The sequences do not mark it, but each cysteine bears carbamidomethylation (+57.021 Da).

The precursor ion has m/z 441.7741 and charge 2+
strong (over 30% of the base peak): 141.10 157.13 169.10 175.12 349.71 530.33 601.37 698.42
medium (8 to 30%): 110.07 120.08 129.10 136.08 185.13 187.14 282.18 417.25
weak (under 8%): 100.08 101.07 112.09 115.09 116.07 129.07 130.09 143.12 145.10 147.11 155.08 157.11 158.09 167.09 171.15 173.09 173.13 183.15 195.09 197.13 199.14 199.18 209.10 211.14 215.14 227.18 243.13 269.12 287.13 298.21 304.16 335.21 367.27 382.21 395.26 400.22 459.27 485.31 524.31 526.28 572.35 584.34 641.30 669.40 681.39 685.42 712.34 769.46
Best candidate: LAPALLER
Match confidence: 99%
PTMs: none
Theoretical neutral mass: 881.5335 Da
Error: +0.2 ppm
Share of listed intensity explained: 78%
Protein match: N-acetyl-gamma-glutamyl-phosphate reductase (argC, Q31NA6)
Species: Synechococcus elongatus
Precursor neutral mass: 881.534 Da
Peak identities: R-NH3 immonium 112.09, int AP-CO 141.10, y1-H2O 157.11, a2 157.13, y1-NH3 158.09, int AP 169.10, y1 175.12, b2 185.13, int LL-CO 199.18, int LE-CO 215.14, int LL 227.18, int LE 243.13, b3 282.18, y2-NH3 287.13, int ALL 298.21, y2 304.16, b4-H2O 335.21, y6++ 349.71, int PALL 395.26, y3-NH3 400.22, y3 417.25, int PALLE 524.31, y4 530.33, y5-NH3 584.34, y5 601.37, y6-NH3 681.39, y6 698.42, y7 769.46

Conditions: Sample species: Synechococcus elongatus PCC 7942 = FACHB-805. Conditions of this sample: strain: PCC 7942; material: isolated thylakoid membranes; genotype: wild type; medium: BG11; treatment: growth light (40 µmol photons m-2 s-1); time: 14 days. The digestion used trypsin. The spectra were recorded on Q Exactive.